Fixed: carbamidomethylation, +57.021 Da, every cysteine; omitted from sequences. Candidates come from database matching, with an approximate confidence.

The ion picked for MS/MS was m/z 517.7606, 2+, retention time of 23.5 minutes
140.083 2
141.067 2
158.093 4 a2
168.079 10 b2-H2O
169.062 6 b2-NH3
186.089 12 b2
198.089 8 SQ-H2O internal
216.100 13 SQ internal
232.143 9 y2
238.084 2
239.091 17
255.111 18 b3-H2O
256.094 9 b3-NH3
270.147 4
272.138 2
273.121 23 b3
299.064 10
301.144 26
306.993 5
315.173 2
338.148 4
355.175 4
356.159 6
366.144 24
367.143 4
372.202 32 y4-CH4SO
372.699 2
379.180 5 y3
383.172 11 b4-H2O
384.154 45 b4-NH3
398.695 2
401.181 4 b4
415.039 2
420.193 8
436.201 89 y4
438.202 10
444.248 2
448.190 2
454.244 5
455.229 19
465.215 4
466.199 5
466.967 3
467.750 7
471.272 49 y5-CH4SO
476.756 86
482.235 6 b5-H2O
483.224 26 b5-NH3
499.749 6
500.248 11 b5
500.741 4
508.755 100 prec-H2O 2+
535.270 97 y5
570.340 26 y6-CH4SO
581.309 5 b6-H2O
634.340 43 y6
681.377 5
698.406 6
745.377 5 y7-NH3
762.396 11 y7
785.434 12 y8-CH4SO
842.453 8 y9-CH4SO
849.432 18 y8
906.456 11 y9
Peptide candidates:
#1 QGSQVVGM[Oxidation]GR (99%)
Modifications: oxidation on M8
Calculated mass: 1033.4975 Da
From protein: Malonyl-CoA-acyl carrier protein transacylase, mitochondrial (MCAT, Q8IVS2)
Residues: 70-79
Taxon: Homo sapiens
Measured neutral mass: 1033.507 Da

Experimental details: The sample analysed here came from Homo sapiens. Fragmentation was done with HCD.